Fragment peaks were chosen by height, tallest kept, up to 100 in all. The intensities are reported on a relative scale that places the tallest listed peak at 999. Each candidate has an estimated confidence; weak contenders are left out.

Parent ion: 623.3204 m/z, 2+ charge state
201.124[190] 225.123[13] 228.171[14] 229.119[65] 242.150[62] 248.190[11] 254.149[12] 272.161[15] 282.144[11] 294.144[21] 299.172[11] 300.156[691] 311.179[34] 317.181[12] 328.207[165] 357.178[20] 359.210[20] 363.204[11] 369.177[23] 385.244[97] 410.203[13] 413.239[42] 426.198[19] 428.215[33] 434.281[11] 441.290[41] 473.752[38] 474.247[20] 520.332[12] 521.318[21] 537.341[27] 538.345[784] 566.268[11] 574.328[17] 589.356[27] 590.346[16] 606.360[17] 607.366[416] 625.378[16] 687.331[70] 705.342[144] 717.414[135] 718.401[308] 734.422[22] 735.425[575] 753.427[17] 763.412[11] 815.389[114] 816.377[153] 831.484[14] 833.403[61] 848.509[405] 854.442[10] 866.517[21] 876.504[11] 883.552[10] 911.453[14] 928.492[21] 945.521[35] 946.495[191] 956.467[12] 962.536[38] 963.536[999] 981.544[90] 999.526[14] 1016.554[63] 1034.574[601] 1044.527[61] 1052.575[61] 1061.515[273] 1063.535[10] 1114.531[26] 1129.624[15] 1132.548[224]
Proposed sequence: IADLQS[Phospho]PLFR[Label:13C(6)], very strong, 99%
Chemical formula: C47[13C]6H87N14O18P
Mass error: +0.1 ppm
Backbone bonds with an ion: 8 of 9
Protein: Sacsin (SACS, Q9NZJ4)
Residues: 1774-1783
Species: Homo sapiens
Residues whose order the peaks leave open: F9-R10
Peak identities:
int. DL-CO: 201.124
int. DL: 229.119
int. LQ: 242.150
a3+: 272.161
b3-H2O+: 282.144
b3+: 300.156
y2-NH3+: 311.179
y2+: 328.207
int. DLQ: 357.178
a4+: 385.244
b4+: 413.239
int. ADLQ: 428.215
y3+: 441.290
y7++: 473.752
y4-H2O+: 520.332
y4-NH3+: 521.318
y4+: 538.345
precursor-H3PO4++: 574.328
y5-H3PO4+: 607.366
y5-H2O+: 687.331
y5+: 705.342
y6-H3PO4+: 735.425
y6-H2O+: 815.389
y6-NH3+: 816.377
y6+: 833.403
y7-H3PO4+: 848.509
y7+: 946.495
y8-H3PO4+: 963.536
y9-H3PO4+: 1034.574
y8+: 1061.515
y9-H2O+: 1114.531
y9+: 1132.548

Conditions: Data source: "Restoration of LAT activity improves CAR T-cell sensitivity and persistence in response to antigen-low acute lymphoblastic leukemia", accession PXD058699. In terms of species, the sample is from Homo sapiens. The proteins underwent trypsin digestion. Acquisition was done on Q Exactive HF-X. Fragment m/z values are singly charged equivalents where a charge could be assigned, and as recorded otherwise.